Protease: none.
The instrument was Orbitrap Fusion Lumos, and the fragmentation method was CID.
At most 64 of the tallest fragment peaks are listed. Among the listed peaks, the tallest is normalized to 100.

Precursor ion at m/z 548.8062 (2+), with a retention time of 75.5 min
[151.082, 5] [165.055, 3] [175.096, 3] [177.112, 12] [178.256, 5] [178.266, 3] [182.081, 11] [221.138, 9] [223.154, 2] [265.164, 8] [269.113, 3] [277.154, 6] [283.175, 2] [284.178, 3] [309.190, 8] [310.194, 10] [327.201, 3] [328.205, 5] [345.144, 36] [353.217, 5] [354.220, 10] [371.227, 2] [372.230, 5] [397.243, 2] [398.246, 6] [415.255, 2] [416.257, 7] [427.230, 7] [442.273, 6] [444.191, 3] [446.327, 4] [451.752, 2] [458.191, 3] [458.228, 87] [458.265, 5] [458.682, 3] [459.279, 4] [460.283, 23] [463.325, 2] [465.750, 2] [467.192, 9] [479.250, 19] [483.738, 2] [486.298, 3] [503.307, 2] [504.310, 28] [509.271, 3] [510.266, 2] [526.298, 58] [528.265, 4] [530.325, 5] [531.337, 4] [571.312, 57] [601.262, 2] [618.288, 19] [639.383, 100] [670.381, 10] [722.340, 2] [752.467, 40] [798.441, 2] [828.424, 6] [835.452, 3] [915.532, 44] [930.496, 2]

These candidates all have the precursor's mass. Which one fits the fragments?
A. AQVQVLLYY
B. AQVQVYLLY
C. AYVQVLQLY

AQVQVLLYY, candidate A. b and y ions matched in the spectrum: 11 for A, 7 for B and 2 for C.

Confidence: 0.99
Matched peaks: 182.081 (y1); 345.144 (y2); 458.228 (y3); 571.312 (y4); 670.381 (y5); 798.441 (y6); 427.230 (b4); 526.298 (b5); 639.383 (b6); 752.467 (b7); 915.532 (b8); 509.271 (b5-NH3); 277.154 (LY internal); 327.201 (VQV internal)